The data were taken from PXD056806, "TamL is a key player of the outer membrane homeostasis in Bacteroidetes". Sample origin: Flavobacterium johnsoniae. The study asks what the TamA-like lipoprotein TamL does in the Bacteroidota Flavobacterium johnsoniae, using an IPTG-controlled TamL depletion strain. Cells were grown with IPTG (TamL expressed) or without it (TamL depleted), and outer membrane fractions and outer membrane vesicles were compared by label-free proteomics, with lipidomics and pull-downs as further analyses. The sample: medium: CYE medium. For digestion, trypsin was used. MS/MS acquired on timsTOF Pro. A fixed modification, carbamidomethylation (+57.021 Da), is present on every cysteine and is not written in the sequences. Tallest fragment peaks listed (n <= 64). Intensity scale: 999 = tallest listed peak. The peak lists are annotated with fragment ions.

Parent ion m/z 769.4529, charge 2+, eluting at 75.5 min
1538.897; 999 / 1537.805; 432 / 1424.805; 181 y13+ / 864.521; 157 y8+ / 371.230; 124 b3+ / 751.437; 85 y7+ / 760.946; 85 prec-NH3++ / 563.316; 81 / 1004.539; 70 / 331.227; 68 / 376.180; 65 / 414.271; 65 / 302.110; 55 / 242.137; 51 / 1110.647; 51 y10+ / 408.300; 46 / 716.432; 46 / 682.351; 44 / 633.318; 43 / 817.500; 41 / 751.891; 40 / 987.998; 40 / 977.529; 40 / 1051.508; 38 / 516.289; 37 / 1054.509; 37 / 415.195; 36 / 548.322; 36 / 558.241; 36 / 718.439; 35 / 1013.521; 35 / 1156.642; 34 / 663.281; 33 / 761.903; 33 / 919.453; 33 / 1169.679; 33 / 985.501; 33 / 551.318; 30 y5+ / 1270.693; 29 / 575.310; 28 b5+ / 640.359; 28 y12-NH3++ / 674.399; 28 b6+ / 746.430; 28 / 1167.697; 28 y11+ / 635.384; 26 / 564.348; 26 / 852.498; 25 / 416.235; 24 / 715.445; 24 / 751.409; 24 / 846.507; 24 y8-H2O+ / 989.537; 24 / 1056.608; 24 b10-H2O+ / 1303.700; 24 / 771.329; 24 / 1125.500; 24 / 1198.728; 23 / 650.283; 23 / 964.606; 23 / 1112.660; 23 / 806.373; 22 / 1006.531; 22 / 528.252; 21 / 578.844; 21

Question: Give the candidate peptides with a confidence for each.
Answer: IKEGFVLLSSGLFK (secure, 99%)

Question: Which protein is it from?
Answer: DUF6377 domain-containing protein (BKM63_21200, A0A1J7BMT9), residues 109 to 122; number of other genes with the same peptide: 1.

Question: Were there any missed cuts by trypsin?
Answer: 1 missed, following K2.

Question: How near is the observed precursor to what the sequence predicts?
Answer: The expected m/z is 769.4531, making the error -0.2 ppm.